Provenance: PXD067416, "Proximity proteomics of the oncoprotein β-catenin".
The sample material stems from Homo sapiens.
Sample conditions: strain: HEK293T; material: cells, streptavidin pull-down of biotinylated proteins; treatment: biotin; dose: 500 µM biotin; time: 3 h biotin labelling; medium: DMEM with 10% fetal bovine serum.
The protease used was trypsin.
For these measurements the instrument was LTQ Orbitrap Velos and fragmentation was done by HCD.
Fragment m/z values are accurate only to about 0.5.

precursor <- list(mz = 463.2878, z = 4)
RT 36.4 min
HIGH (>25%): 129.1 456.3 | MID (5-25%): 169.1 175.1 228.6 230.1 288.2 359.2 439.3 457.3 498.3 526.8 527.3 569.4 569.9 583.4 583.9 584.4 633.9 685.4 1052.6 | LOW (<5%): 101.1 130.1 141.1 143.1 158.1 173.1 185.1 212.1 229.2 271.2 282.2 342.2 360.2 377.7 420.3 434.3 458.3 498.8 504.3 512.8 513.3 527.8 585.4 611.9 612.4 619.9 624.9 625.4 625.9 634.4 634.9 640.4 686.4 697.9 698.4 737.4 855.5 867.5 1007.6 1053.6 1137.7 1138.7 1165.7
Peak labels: {"y1+ +R": 175.1, "y8++": 498.3, "y9+ +G": 1052.6, "y9++": 526.8, "y10+ +L": 1165.7, "y10++": 583.4, "b7+": 685.4, "b9+ +LG": 855.5, "y5-NH3+": 612.4, "b7+ 13C": 686.4, "y9+ 13C": 1053.6}
Sequence: MAAALARLGLRPVKQVR
Est. probability: 0.90
Competing matches: none found
Elemental formula: C81H148N28O19S | Precursor mass error: +1.3 ppm | Share of listed intensity explained: 17% | Cleavages seen: 4 of 16 | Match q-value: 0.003 | Order taken from the database: M1-R7, L10-V16